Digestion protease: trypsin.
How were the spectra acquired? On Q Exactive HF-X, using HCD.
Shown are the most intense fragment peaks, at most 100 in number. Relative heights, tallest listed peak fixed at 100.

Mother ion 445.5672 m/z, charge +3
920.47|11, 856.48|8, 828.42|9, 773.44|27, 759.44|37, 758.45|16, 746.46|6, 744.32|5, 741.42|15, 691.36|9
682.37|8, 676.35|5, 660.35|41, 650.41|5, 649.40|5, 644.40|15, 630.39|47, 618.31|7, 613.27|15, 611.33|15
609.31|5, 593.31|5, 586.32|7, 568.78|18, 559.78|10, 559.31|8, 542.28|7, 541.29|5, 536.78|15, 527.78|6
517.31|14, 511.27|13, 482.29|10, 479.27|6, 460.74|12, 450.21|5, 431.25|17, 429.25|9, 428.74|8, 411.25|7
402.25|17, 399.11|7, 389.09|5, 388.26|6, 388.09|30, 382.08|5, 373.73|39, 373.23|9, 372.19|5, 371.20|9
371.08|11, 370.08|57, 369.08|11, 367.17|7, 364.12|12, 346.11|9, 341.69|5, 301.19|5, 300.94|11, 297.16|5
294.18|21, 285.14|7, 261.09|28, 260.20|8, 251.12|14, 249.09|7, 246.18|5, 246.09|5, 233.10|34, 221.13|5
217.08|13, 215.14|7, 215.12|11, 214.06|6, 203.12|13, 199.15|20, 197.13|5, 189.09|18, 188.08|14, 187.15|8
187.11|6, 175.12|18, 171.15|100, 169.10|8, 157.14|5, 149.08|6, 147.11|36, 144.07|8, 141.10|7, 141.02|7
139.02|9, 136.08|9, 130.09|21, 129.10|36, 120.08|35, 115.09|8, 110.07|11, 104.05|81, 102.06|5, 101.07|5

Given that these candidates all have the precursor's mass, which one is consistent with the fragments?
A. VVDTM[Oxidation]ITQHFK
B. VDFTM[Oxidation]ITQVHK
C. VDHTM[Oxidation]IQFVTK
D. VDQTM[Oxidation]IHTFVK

Best fit: A
Matching b and y ions: 12 for A, 2 for B, 2 for C and 4 for D.

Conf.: fairly high, 90%
Fragment ions: {"immonium Q": 101.07, "immonium M": 104.05, "immonium H": 110.07, "immonium F": 120.08, "y1-H2O": 129.10, "y1-NH3": 130.09, "y1": 147.11, "a2": 171.15, "b2": 199.15, "y2": 294.18, "int(DTM[Oxidation]-H2O)": 346.11, "int(DTM[Oxidation])": 364.12, "y7-CH4SO++": 428.74, "y7-CH4SO++ M+1": 429.25, "y3": 431.25, "y7++": 460.74, "y8-CH4SO++": 479.27, "y8++": 511.27, "y9-CH4SO++": 536.78, "y4-H2O": 541.29, "y4-NH3": 542.28, "y4": 559.31, "y9-H2O++": 559.78, "y9++": 568.78, "y10-H2O++": 609.31, "y10++": 618.31, "y5": 660.35, "y6": 773.44, "y7-CH4SO": 856.48, "y7": 920.47}
Apparently also in the isolation window: MEIEQLK, 2+, precursor 445.74. Ions: y2 260.20, b2 261.09, y3 388.26, y4 517.31, y5 630.39, y6 759.44